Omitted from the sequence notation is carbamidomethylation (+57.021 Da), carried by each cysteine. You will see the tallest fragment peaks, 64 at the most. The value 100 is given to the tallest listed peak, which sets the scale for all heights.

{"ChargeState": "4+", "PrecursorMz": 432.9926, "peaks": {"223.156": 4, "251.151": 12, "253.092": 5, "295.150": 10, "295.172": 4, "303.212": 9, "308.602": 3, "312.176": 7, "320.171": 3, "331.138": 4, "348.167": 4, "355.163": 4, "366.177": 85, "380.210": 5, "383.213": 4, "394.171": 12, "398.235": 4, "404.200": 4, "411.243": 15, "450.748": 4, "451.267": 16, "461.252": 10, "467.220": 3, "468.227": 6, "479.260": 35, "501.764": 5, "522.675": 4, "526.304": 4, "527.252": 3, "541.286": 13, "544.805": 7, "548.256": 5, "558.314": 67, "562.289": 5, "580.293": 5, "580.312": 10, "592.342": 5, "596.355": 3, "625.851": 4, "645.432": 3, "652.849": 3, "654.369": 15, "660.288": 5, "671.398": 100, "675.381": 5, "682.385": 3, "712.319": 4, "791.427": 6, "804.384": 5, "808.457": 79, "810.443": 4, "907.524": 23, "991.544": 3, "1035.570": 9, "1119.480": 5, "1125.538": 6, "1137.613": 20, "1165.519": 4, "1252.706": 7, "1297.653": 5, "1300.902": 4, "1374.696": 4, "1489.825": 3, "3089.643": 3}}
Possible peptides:
1. LHDILTEVHLFVHR, probability 0.99
Formula: C80H125N23O20
Theoretical neutral mass: 1727.9471 Da
Precursor mass error: -3.4 ppm
Intensity explained: 74%
Order not shown by the fragments: L1-H2, T6-E7, H13-R14
Explained peaks:
223.156 → a2
251.151 → b2
253.092 → HD internal
295.150 → y2-NH3
312.176 → y2
348.167 → b3-H2O
366.177 → b3
411.243 → y3
451.267 → a4
461.252 → b8 2+
467.220 → TEVH internal
479.260 → b4
541.286 → y4-NH3
558.314 → y4
592.342 → b5
625.851 → y10 2+
654.369 → y5-NH3
671.398 → y5
675.381 → b6-H2O
682.385 → y11 2+
791.427 → y6-NH3
808.457 → y6
907.524 → y7
1137.613 → y9

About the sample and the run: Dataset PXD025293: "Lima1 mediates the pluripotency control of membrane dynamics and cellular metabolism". Organism: Mus musculus. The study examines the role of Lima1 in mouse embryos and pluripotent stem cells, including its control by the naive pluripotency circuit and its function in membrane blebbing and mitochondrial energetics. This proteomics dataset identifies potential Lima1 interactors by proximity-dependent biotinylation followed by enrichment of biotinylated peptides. Sample details: treatment: proximity-dependent biotinylation of Lima1 interactors; extract: anti-biotin antibody enrichment of biotinylated peptides. The sample was digested using trypsin. The mass spectrometer used for acquisition was timsTOF Pro. Note that fragments of known charge are reported as if singly charged.